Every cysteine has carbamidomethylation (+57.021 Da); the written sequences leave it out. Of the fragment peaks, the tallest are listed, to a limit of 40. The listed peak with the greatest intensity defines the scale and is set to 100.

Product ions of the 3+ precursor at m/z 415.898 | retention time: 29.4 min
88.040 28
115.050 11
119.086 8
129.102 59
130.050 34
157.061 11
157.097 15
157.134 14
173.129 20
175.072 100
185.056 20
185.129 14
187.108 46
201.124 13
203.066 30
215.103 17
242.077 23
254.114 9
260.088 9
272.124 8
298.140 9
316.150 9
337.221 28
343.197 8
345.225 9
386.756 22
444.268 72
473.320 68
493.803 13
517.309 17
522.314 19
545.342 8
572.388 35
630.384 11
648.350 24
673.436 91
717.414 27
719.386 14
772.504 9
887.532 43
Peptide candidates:
#1 DSGVN[Deamidated]VTVGLRK (confidence 99%)
Modified residues: deamidation on N5
Theoretical neutral mass: 1244.6725 Da
Explained intensity: 79%
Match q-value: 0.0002
Source protein: Ketol-acid reductoisomerase (NADP(+)) (ilvC, Q0KCU2)
Residues: 37-48
Organism: Cupriavidus necator
Order not shown by the fragments: D1-S2, G9-K12
Fragment assignments:
88.040,a1
129.102,y1-H2O
157.097,int GV
173.129,int VT-CO
175.072,a2
185.056,b2-H2O
187.108,int VN[Deamidated]-CO
201.124,int VT
203.066,b2
215.103,int VN[Deamidated]
242.077,b3-H2O
260.088,b3
272.124,int GVN[Deamidated]
298.140,int N[Deamidated]VT-H2O
316.150,int N[Deamidated]VT
337.221,y6^2
386.756,y7^2
444.268,y8^2
473.320,y4
493.803,y9^2
522.314,y10^2
572.388,y5
673.436,y6
772.504,y7
887.532,y8

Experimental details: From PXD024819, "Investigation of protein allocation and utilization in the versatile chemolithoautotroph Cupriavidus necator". Sample source (organism): Cupriavidus necator H16. Sample conditions: strain: H16 (DSM 428); genome: GCA_000009285.2; material: whole cells; setting: chemostat steady state; medium: minimal medium, ammonium limitation (fructose carbon source); dilution rate: 0.25 per hour. The enzyme used for digestion was trypsin. Instrument used: Q Exactive HF. Fragmentation used: HCD.